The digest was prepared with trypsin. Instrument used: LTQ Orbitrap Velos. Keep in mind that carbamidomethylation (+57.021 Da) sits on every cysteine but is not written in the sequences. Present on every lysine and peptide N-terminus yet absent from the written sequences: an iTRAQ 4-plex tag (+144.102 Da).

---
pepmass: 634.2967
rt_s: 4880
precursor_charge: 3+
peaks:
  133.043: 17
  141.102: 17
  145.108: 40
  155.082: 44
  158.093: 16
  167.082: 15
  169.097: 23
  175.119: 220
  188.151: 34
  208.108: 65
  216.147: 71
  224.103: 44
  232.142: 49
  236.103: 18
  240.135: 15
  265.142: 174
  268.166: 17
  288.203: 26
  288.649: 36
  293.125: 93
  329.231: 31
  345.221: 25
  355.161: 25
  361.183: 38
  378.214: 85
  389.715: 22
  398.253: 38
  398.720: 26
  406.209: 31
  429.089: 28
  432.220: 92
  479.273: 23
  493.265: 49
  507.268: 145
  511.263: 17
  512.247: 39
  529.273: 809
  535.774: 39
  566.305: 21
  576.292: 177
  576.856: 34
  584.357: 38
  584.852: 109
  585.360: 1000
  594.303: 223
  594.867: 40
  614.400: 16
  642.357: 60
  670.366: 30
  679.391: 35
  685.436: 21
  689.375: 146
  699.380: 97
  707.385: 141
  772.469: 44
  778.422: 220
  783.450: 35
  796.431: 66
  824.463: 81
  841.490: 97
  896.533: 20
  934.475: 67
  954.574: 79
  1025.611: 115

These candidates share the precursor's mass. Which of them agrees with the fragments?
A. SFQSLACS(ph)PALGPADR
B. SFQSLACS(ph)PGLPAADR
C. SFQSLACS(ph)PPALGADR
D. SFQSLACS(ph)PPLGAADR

Selected: B, SFQSLACS(ph)PGLPAADR. In terms of matched b and y ions, the counts are 10 for A, 14 for B, 10 for C and 11 for D.

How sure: 99%
Peak identities: 175.12 y1 | 361.18 y3 | 432.22 y4 | 529.27 y5 | 265.14 y5++ | 642.36 y6 | 699.38 y7 | 796.43 y8 | 398.72 y8++ | 232.14 b1 | 507.27 b3 | 594.30 b4 | 707.39 b5 | 778.42 b6 | 158.09 y1-NH3 | 511.26 y5-H2O | 512.25 y5-NH3 | 389.72 y8-H2O++ | 576.29 b4-H2O | 689.38 b5-H2O | 479.27 a3 | 566.31 a4 | 679.39 a5 | 141.10 int. PA-CO | 155.08 int. PG | 169.10 int. PA | 240.14 int. PAA | 268.17 int. PGL | 355.16 int. PAAD | 133.04 C(cam) immonium | 145.11 whole tag